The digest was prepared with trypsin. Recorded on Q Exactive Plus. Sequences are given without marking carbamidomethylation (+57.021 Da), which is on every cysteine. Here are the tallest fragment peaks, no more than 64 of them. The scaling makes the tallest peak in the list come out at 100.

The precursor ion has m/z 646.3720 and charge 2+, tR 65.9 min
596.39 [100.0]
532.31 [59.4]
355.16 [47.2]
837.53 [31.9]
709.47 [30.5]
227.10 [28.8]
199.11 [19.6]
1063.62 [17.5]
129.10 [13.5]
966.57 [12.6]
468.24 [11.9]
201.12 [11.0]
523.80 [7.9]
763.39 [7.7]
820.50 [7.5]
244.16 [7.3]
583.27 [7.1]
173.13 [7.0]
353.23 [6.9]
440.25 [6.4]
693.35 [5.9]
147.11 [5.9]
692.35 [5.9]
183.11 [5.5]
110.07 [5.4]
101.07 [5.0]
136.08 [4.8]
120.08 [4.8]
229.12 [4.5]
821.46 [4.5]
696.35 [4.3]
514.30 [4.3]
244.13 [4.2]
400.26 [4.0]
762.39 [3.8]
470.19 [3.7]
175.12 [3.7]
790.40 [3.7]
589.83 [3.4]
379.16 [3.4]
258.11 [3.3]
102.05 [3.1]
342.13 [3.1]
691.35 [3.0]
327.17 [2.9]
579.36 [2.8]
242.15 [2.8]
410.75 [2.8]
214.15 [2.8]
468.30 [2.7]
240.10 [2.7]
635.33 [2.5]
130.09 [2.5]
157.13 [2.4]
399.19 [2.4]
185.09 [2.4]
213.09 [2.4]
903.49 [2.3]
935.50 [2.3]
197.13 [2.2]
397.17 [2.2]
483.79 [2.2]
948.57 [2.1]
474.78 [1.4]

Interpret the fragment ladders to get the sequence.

With m/z 646.3720 and charge 2+, the precursor has a neutral mass of 1290.729 Da.

In the y series, reading runs from the C-terminus and begins at water plus a proton (19.018):
y1 147.11: +128.09 = K
y2 244.16: +97.05 = P
y3 400.26: +156.10 = R
y5 596.39: +196.13 = perhaps P + V (order unknown)
y6 709.47: +113.08 = L/I
y7 837.53: +128.06 = Q
y8 966.57: +129.04 = E
y9 1063.62: +97.05 = P
The gap from the last y ion to the whole peptide (MH+) is 228.12, which corresponds to perhaps D + L/I, or E + V (order unknown)

b series, N-terminal end first, starting from the mass of a proton (1.007):
b2 229.12: +228.11 = perhaps D + L/I, or E + V, or M + P (order unknown)
b? 583.27: +354.15 = a stretch that the mass alone does not identify
b? 696.35: +113.08 = L/I

That gives [gap 228.11]PEQL[gap 196.13]RPK; these steps do not settle the rest. L is written for L/I.

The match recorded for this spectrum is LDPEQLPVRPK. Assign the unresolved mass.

LD weighs 228.111, for the gap of 228.11.
PV weighs 196.121, for the gap of 196.13.
Total: 1290.730 Da calculated, 1290.729 Da from the precursor.

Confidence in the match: 99%
Labelled peaks: 101.07 Q immonium; 102.05 E immonium; 129.10 y1-H2O; 130.09 y1-NH3; 147.11 y1; 185.09 internal DP-CO; 197.13 internal PV; 199.11 internal PE-CO; 201.12 a2; 213.09 internal DP; 214.15 internal QL-CO; 227.10 internal PE; 229.12 b2; 240.10 internal EQ-H2O; 242.15 internal QL; 244.16 y2; 258.11 internal EQ; 342.13 internal DPE; 353.23 internal PVR; 355.16 internal PEQ; 400.26 y3; 470.19 internal DPEQ; 474.78 y8-H2O^2; 483.79 y8^2; 523.80 y9-NH3^2; 532.31 y9^2; 579.36 y5-NH3; 583.27 b5; 589.83 y10^2; 596.39 y5; 696.35 b6; 709.47 y6; 820.50 y7-NH3; 837.53 y7; 966.57 y8; 1063.62 y9